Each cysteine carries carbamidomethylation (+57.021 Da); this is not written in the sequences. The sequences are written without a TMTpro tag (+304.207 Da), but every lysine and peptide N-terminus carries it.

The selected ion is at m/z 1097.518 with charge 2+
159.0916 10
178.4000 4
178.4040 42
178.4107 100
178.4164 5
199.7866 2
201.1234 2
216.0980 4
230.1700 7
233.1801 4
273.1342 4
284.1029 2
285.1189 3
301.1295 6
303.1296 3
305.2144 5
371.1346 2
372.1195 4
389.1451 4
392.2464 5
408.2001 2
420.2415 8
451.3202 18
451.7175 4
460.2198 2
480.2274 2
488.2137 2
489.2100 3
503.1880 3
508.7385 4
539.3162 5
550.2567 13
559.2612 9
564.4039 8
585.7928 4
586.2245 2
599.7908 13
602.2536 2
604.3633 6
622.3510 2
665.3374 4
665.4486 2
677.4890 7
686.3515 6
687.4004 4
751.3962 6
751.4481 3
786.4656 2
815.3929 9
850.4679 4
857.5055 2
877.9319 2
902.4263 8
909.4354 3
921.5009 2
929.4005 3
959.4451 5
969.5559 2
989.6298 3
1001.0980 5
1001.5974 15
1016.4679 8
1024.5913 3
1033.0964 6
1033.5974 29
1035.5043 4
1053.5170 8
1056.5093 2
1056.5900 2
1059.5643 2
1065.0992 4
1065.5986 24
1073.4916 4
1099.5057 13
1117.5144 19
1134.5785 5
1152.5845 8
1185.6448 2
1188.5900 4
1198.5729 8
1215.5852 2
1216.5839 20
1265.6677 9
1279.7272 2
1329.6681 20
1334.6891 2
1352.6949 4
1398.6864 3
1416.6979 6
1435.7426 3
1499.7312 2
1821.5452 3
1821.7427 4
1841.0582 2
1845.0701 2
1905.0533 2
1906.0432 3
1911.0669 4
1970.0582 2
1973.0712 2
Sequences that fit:
#1 SFM[Oxidation]ESGGTVLSTNWSDVG (99%)
Modified residues: oxidation on M3; Explained intensity: 32%; Organism: Homo sapiens; Measured neutral mass: 2193.021 Da; Order not fixed by the main ion series: T12-G18
What each peak is: 159.0916 Imm-W; 216.0980 int(GGT); 285.1189 int(STN-H2O); 303.1296 int(STN); 305.2144 cleaved tag; 371.1346 int(WSD-H2O); 389.1451 int(WSD); 392.2464 b1; 488.2137 int(WSDV); 489.2100 int(STNW); 503.1880 int(NWSD); 539.3162 b2; 622.3510 b3-CH4SO; 686.3515 b3; 751.3962 b4-CH4SO; 815.3929 b4; 902.4263 b5; 959.4451 b6; 1016.4679 b7; 1053.5170 b8-CH4SO; 1099.5057 b8-H2O; 1117.5144 b8; 1152.5845 b9-CH4SO; 1188.5900 a9; 1198.5729 b9-H2O; 1216.5839 b9; 1265.6677 b10-CH4SO; 1329.6681 b10; 1352.6949 b11-CH4SO; 1398.6864 b11-H2O; 1416.6979 b11; 1499.7312 b12-H2O

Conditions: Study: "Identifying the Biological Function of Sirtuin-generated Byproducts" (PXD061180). Source species: Homo sapiens. The sample: strain: HCT116; material: cell lysate; extract: soluble fraction after 48-58 °C heat gradient; multiplexed treatments: water control, O-acetyl-ADP-ribose, ADP-ribose, nicotinamide, NAD, AMP (1 mM each). Proteins were subjected to digestion with trypsin. Acquisition details: instrument Orbitrap Fusion Lumos, fragmentation HCD.